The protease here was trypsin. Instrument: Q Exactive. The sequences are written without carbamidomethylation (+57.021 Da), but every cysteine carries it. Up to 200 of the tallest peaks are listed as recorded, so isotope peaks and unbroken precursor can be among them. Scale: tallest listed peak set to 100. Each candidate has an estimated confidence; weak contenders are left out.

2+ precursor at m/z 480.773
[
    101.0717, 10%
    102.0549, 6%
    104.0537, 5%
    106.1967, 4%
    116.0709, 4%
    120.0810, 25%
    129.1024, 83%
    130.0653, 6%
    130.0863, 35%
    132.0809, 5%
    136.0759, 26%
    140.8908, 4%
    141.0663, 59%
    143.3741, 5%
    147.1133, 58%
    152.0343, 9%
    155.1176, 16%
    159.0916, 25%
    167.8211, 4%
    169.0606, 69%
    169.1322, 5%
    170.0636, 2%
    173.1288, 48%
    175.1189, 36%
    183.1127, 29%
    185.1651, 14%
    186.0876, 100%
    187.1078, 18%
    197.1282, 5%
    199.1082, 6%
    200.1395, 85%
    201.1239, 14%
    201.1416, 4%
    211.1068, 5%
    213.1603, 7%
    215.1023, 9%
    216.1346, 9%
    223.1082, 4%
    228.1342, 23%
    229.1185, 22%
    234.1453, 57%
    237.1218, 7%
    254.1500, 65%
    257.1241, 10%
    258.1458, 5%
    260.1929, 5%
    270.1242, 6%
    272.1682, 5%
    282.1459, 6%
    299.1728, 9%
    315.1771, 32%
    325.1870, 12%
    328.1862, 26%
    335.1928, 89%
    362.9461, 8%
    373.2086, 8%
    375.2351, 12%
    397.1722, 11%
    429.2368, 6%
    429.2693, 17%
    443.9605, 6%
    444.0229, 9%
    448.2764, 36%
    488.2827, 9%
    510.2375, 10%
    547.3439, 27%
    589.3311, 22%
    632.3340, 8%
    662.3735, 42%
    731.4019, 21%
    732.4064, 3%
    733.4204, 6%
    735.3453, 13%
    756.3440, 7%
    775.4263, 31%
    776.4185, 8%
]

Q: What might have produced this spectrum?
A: ANLDVLTSK
Chance of being right: 0.99

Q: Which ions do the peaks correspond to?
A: y1 (147.1133), y2 (234.1453), y3 (335.1928), y4 (448.2764), y5 (547.3439), y6 (662.3735), b2 (186.0876), b3 (299.1728), y1-H2O (129.1024), y1-NH3 (130.0863), y2-H2O (216.1346), b2-NH3 (169.0606), b3-NH3 (282.1459), b4-NH3 (397.1722), internal LDV (328.1862), internal DVLT (429.2368), b2-NH3 isotope (170.0636)